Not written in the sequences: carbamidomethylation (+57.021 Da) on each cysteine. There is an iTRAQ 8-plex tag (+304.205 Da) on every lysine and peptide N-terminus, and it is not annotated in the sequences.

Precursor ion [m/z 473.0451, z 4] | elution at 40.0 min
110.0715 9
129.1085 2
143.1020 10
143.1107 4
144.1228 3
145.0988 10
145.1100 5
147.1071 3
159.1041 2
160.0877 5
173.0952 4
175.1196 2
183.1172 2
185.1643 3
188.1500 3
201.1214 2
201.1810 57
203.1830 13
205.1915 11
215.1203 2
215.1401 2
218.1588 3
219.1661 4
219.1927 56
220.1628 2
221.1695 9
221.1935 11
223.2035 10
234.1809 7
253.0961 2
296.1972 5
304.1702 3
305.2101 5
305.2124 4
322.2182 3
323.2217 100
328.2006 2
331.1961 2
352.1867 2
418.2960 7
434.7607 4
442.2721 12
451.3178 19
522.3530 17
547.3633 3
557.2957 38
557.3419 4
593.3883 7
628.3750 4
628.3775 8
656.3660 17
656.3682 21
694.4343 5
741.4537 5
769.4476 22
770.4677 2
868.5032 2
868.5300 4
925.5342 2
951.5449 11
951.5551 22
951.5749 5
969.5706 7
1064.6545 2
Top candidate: HDVIVTIITAAK
Match probability: 0.99
Backbone bonds with an ion: 10 of 11 | Organism: Mus musculus | Stretches of unproven order: none
Assigned peaks: imm. H = 110.0715, whole tag = 305.2124, b5++ = 434.7607, b1 = 442.2721, y1 = 451.3178, y2 = 522.3530, b2 = 557.2957, y3 = 593.3883, a3 = 628.3750, b3 = 656.3660, y4 = 694.4343, a4 = 741.4537, b4 = 769.4476, b5 = 868.5300, b6-H2O = 951.5551, b6 = 969.5706, b7-H2O = 1064.6545

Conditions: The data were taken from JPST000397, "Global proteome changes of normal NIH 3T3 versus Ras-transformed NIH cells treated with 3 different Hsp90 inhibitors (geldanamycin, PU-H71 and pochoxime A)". Origin (species): Mus musculus. Recorded for this sample: material: cultured fibroblast cells; time: 24 h treatment; medium: DMEM with 10% fetal bovine serum; mixed in run: normal NIH-3T3 and Ras-transformed NIH-3T3 cells treated with vehicle (DMSO), geldanamycin, PU-H71 or pochoxime A. Enzyme used for proteolysis: trypsin. The instrument was TripleTOF 5600.